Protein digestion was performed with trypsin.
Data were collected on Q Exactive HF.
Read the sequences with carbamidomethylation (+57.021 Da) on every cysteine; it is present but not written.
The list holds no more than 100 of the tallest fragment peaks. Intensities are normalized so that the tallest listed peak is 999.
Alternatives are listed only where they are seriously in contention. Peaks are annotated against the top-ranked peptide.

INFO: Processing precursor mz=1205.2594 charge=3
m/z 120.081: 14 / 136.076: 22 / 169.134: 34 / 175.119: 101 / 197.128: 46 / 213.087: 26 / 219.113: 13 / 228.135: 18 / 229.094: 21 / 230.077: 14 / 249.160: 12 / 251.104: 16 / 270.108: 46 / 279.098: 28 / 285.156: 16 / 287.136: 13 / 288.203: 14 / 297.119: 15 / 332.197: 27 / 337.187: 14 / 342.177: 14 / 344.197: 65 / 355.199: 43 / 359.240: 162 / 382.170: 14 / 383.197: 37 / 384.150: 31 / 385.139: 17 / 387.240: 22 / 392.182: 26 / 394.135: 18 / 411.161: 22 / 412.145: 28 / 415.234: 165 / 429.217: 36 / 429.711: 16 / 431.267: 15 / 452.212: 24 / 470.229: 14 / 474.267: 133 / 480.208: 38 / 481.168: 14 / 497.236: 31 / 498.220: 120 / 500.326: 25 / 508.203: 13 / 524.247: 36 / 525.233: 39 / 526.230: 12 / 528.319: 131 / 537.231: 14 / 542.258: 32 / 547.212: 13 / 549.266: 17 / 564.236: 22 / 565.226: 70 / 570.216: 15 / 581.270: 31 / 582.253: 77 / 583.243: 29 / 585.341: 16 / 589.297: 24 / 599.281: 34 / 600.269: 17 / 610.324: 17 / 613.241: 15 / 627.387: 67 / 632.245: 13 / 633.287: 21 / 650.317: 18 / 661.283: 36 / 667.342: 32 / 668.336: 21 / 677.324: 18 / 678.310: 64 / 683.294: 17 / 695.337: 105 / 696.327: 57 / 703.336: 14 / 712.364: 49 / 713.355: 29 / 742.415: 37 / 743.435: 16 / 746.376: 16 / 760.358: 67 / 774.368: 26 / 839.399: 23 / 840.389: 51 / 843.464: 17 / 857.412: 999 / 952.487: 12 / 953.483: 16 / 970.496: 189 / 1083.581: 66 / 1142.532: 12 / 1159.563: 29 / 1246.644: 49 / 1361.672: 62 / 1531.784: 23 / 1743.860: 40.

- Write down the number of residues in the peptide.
  The peptide has 34 residues.

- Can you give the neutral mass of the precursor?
  It is 3612.756 Da, since (m/z − 1.00728) × 3 gives that value.

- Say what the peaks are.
  175.119 y1
288.203 y2
359.240 y3
474.267 y4
589.297 y5
703.336 y6
760.358 y7
857.412 y8
970.496 y9
1083.581 y10
1246.644 y11
1361.672 y12
1531.784 y14
1743.860 y16
542.258 b5
599.281 b6
712.364 b7
839.399 y8-H2O
840.389 y8-NH3
952.487 y9-H2O
297.119 b3-H2O
411.161 b4-H2O
412.145 b4-NH3
524.247 b5-H2O
525.233 b5-NH3
581.270 b6-H2O
582.253 b6-NH3
695.337 b7-NH3
287.136 a3
169.134 PV-CO internal
197.128 PV internal
213.087 DP internal
219.113 FA internal
228.135 NL internal
229.094 NN internal
230.077 ND internal
251.104 DY-CO internal
270.108 PDG internal
279.098 DY internal
285.156 NLG internal
332.197 FAI internal
342.177 NNL internal
344.197 PVF internal
384.150 PGND internal
385.139 DPDG internal
392.182 IDY internal
415.234 PVFA internal
431.267 VFAI internal
498.220 PDGID internal
528.319 PVFAI internal
570.216 PGNDDA internal
627.387 PVFAIV internal
661.283 PDGIDY internal
120.081 F immonium
136.076 Y immonium

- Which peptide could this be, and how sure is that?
  EANNLGIPVFAIVDTNSDPDGIDYIIPGNDDAIR
Confidence in the match: 99%

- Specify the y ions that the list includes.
  y1, y2, y3, y4, y5, y6, y7, y8, y9, y10, y11, y12, y14 and y16.

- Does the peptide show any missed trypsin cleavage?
  No site was missed.

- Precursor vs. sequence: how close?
  The calculated m/z is 1205.2601, so the error is -0.6 ppm.

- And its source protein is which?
  Small ribosomal subunit protein uS2 (rpsB, B4F2D3, Proteus mirabilis), residues 175 to 208.